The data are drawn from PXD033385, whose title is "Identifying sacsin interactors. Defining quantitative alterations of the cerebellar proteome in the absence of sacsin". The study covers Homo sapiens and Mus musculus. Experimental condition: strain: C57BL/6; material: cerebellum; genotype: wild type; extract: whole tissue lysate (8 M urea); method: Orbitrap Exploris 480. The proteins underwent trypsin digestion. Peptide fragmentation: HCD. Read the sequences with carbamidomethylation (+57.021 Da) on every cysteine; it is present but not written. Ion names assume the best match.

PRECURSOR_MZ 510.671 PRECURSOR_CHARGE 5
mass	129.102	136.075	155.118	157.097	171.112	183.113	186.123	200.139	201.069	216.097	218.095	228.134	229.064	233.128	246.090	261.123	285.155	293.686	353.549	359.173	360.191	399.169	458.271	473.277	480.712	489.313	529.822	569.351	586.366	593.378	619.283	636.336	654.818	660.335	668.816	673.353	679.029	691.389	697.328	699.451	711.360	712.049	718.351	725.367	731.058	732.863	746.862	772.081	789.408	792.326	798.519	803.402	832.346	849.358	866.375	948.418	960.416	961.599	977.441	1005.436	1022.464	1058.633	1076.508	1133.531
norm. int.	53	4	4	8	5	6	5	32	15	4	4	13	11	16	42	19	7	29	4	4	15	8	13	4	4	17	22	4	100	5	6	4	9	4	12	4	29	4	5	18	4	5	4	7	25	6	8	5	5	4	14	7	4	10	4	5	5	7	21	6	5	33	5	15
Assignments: y4 (489.313); y5 (586.366); y5²⁺ (293.686); y6 (699.451); y7 (798.519); y9 (1058.633); y9²⁺ (529.822); y9³⁺ (353.549); y16³⁺ (636.336); y18³⁺ (679.029); y19³⁺ (712.049); y20³⁺ (731.058); b2 (246.090); b3 (359.173); y1-H2O (129.102); b2-NH3 (229.064); b4-NH3 (399.169); a2 (218.095); int. GV (157.097); int. LG (171.112); int. GK (186.123); int. NL-CO (200.139); int. NL (228.134); int. PY-CO (233.128); int. PY (261.123); int. NLG (285.155); int. PYV (360.191); int. PYVL (473.277); Y immonium (136.075)
Putative peptide: MNLGVGAYRDDNGKPYVLPSVRK
Confidence in the match: secure, 99%
Not ruled out: none
PTMs: none; Elemental formula: C112H181N33O33S; Monoisotopic mass: 2548.3220 Da; Intensity explained: 70%; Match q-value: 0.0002; Measured neutral mass: 2548.319 Da; Residues whose order the peaks leave open: M1-N2, G6-A7, Y8-K14, P15-Y16, S20-K23